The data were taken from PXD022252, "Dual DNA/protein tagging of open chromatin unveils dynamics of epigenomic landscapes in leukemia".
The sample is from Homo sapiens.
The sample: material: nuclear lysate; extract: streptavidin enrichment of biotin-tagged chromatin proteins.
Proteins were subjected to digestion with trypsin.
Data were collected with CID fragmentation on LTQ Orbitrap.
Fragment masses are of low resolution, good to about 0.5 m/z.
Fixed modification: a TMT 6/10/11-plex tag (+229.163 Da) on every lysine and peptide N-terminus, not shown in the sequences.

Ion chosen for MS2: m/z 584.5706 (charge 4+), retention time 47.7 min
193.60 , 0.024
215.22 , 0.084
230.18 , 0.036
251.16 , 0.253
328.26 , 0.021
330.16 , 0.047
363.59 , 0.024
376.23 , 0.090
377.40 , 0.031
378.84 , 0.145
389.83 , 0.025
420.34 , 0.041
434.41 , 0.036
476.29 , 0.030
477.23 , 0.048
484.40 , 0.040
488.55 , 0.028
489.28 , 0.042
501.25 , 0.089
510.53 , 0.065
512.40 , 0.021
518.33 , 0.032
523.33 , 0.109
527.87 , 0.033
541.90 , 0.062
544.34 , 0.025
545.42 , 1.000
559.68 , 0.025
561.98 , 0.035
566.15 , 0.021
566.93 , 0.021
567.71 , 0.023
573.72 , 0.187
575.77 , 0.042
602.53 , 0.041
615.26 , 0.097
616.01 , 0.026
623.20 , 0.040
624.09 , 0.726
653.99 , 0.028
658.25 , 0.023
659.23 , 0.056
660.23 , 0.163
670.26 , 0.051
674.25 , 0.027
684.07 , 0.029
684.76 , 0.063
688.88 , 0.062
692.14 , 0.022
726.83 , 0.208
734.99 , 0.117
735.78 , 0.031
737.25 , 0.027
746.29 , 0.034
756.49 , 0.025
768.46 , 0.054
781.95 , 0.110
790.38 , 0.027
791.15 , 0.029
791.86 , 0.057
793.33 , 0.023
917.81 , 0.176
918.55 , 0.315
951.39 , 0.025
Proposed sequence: RDPGVITYDLPTPPGEK and a sodium ion in place of a proton (+21.982 Da), position not fixed by the fragments (0.90)
Protein match: Valine--tRNA ligase (VARS1, P26640); Location: 273-289; Observed mass: 2334.253 Da
What each peak is: 376.23 (y1), 659.23 (y4), 756.49 (y5), 378.84 (y5++), 734.99 (y11++), 917.81 (y15++), 501.25 (b2), 251.16 (b2++), 544.34 (y3-H2O), 545.42 (y3-NH3), 377.40 (y1 iso1)